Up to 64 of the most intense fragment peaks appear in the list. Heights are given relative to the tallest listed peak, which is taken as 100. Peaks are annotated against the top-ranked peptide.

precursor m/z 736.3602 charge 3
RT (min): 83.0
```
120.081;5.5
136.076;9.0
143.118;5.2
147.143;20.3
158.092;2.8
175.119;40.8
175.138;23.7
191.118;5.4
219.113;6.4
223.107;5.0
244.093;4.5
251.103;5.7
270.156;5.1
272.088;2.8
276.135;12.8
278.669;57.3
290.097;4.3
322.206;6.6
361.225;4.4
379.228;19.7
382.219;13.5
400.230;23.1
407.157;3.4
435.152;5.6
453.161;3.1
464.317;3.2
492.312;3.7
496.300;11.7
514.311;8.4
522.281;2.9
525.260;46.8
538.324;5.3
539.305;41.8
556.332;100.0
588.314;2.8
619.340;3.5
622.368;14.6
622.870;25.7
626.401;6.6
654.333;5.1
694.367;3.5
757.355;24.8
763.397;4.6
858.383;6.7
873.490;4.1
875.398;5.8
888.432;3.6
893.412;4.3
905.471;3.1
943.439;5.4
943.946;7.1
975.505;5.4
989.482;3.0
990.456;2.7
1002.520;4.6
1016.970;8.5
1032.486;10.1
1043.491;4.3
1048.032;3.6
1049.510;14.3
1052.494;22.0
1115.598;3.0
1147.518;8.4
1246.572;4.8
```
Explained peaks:
| m/z | ion |
|---|---|
| 120.081 | imm. F |
| 136.076 | imm. Y |
| 147.143 | a2 |
| 158.092 | y1-NH3 |
| 175.119 | y1 |
| 175.138 | b2 |
| 191.118 | int AF-CO |
| 219.113 | int AF |
| 223.107 | int SY-CO |
| 251.103 | int SY |
| 270.156 | y4-NH3²⁺ |
| 272.088 | int SDS-H2O |
| 276.135 | int AFG |
| 278.669 | y4²⁺ |
| 290.097 | int SDS |
| 322.206 | b3 |
| 379.228 | b4 |
| 382.219 | int PQR |
| 453.161 | int SDSY |
| 464.317 | a5 |
| 492.312 | b5 |
| 525.260 | y9²⁺ |
| 538.324 | y4-H2O |
| 539.305 | y4-NH3 |
| 556.332 | y4 |
| 654.333 | y5-NH3 |
| 694.367 | b7 |
| 757.355 | y13²⁺ |
| 763.397 | b8-H2O |
| 858.383 | y15²⁺ |
| 888.432 | y7-NH3 |
| 943.439 | y17²⁺ |
| 943.946 | y17²⁺ M+1 |
| 1016.970 | b19²⁺ |
| 1032.486 | y9-NH3 |
| 1043.491 | y19-H2O²⁺ |
| 1049.510 | y9 |
| 1052.494 | y19²⁺ |
| 1147.518 | y10-NH3 |
| 1246.572 | y11-NH3 |
Candidates:
1. [+32.0564]-AAFGISDSYVDGSSFDPQRR - 0.90
Modifications: a deuterated dimethyl label on the N-terminus
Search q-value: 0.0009
Protein's organism: Mus musculus
Neutral mass: 2206.059 Da
Order not fixed by the main ion series: S6-D7, S8-D11, G12-D16, P17-R19

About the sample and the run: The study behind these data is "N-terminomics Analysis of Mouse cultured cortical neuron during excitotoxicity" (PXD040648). Source species: Mus musculus. Sample conditions: strain: C57BL/6; material: primary cortical neurons (embryonic, 7 days in vitro); medium: neurobasal medium with B27; extract: N-terminal peptide enrichment (TAILS); fraction: fraction 1. The protein sample was treated with trypsin for digestion. Which instrument and fragmentation? LTQ Orbitrap and HCD.